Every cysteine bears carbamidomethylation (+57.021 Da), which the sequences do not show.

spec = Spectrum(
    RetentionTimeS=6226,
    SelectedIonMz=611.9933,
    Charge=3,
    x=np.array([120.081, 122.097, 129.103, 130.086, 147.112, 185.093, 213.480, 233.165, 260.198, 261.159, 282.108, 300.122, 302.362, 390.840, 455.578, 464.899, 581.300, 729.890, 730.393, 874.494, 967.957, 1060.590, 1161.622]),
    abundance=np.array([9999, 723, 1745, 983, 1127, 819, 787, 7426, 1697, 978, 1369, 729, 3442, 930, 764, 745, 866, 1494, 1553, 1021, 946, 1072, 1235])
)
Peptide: FIDPSLTWKDIEELK
Probability: 0.90
Not ruled out: none
Formula: C86H132N18O26; Mass error: +1.1 ppm; Bonds covered: 6 of 14; Order not shown by the fragments: F1-I2, P4-L6, T7-W8, K9-E13
Identified fragments: 120.081 = F immonium; 233.165 = a2; 129.103 = y1-H2O; 260.198 = y2; 730.393 = y12++ 13C; 729.890 = y12++; 1161.622 = y9; 147.112 = y1; 874.494 = y7; 130.086 = y1-NH3; 261.159 = b2; 581.300 = y9++; 185.093 = int. PS

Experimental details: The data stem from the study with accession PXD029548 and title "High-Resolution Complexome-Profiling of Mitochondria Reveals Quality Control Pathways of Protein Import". Derived from Saccharomyces cerevisiae. Complexome profiling of yeast mitochondria: digitonin-solubilised mitochondrial protein assemblies were separated by blue native gel electrophoresis, the gel lane was cryo-sliced into 0.3 mm slices and each slice was analysed by quantitative LC-MS to build abundance-mass profiles for the mitochondrial proteome. The profiles were used to find assemblies and quality-control factors at the protein import gate. Sample details: material: isolated mitochondria; extract: digitonin-solubilised protein complexes, blue native gel slice; fraction: gel slice 113. Digested with trypsin. What were the spectra measured on? Orbitrap Exploris 480.